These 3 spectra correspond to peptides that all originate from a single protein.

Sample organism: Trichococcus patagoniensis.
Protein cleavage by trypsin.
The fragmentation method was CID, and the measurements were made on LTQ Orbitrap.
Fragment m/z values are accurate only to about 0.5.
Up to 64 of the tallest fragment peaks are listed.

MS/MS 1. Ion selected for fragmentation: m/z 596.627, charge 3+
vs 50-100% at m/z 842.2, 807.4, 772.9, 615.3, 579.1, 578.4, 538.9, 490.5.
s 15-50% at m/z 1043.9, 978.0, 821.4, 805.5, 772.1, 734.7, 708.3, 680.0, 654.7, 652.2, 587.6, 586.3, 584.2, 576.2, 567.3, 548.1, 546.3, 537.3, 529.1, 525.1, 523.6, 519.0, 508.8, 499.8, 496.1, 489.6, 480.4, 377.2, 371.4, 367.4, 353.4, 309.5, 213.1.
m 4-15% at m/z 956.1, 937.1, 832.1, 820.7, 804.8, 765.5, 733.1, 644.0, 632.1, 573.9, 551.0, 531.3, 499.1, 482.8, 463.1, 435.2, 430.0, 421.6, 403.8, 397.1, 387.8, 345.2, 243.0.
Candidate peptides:
- NEEGQDVQLTHGLYGK (secure)
Annotation: a(3) (345.2) | b(4) (430.0) | y(4) (480.4) | y(9)^2 (508.8) | y(5) (537.3) | b(12)^2 (654.7) | y(12)^2 (680.0) | y(13)^2 (708.3) | b(7) (772.1) | y(14)^2 (772.9) | b(15)^2 (821.4)

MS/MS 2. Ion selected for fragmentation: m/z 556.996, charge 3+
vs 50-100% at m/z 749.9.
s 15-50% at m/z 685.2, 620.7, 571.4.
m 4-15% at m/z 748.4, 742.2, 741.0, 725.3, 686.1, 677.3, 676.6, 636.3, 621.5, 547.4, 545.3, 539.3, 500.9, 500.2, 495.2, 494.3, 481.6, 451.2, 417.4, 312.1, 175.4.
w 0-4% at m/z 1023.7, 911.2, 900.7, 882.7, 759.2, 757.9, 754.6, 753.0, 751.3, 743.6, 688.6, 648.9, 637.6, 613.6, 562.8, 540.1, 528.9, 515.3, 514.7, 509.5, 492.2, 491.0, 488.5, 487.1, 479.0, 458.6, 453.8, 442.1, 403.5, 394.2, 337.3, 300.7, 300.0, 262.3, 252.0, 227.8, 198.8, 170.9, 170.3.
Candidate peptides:
- GIEEVLKINQKLER (secure)
Annotation: y(1) (175.4) | y(3) (417.4) | y(9)^2 (571.4) | y(10)^2 (620.7) | y(11)^2 (685.2) | y(12)-18^2 (741.0) | y(12)^2 (749.9) | y(7) (900.7)

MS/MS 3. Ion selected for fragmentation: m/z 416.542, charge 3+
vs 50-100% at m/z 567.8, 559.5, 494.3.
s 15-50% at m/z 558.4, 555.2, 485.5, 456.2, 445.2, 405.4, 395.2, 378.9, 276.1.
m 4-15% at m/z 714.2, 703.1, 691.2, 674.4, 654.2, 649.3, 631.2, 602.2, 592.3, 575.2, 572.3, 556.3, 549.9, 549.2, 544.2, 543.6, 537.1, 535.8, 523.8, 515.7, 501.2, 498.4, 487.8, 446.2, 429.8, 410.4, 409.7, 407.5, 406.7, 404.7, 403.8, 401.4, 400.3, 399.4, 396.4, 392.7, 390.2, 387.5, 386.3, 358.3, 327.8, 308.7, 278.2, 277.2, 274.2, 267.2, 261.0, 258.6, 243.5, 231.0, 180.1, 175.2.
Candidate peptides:
- LM(ox)ESPDREVR (secure)
Annotation: y(1) (175.2) | y(2) (274.2) | b(3) (390.2) | y(7)^2 (429.8) | b(8)^2 (487.8) | y(8)^2 (494.3) | y(4) (559.5) | y(9)^2 (567.8) | y(5) (674.4)

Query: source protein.
Oligopeptidase F (C8U37_10175, A0A2T5IR12).

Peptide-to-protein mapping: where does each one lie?
GIEEVLKINQKLER (62-75), NEEGQDVQLTHGLYGK (191-206), LMESPDREVR (207-216).

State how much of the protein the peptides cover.
40 of 605 residues, which is 7%.